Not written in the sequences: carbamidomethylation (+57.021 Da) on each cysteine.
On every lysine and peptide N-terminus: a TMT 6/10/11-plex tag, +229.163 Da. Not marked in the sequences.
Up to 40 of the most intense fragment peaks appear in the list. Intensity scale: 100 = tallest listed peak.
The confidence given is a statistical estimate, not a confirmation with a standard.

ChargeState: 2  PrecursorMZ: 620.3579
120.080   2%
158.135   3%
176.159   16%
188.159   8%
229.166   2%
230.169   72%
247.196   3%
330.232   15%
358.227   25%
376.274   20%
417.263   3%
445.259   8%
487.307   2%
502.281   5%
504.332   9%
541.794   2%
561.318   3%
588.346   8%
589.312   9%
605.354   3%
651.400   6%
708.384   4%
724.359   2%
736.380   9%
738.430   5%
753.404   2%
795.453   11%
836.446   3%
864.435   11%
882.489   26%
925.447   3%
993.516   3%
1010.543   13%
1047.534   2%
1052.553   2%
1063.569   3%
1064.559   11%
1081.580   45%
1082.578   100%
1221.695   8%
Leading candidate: QSGSFQK
Probability correct: 0.99
Modified residues: only the fixed ones
Chemical formula: C49[13C]8H92N12[15N]2O16
Intensity explained: 51%
Cleavages seen: 6 of 6
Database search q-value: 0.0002
Species: Nematostella vectensis
Order taken from the database: none
Annotation:
  376.27 y1
  504.33 y2
  651.40 y3
  738.43 y4
  795.45 y5
  882.49 y6
  358.23 b1
  445.26 b2
  502.28 b3
  589.31 b4
  736.38 b5
  864.44 b6
  487.31 y2-17
  330.23 a1
  417.26 a2
  561.32 a4
  708.38 a5
  836.45 a6
  120.08 imm(F)
  230.17 cleaved tag

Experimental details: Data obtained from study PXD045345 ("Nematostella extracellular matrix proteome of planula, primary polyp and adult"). Derived from Nematostella vectensis. Mesoglea decellularized with N-lauryl-sarcosinate and water washes; proteins solubilized in 1 M DTT at 90 °C, TCA precipitated, SP3 trypsin digestion, TMT10plex labelling pooled as TMT9plex, offline high pH RP fractionation, LC-MS/MS on Q Exactive. Sample conditions: material: decellularized mesoglea (extracellular matrix). The peptides result from digestion with trypsin. The measurements were made on Q Exactive.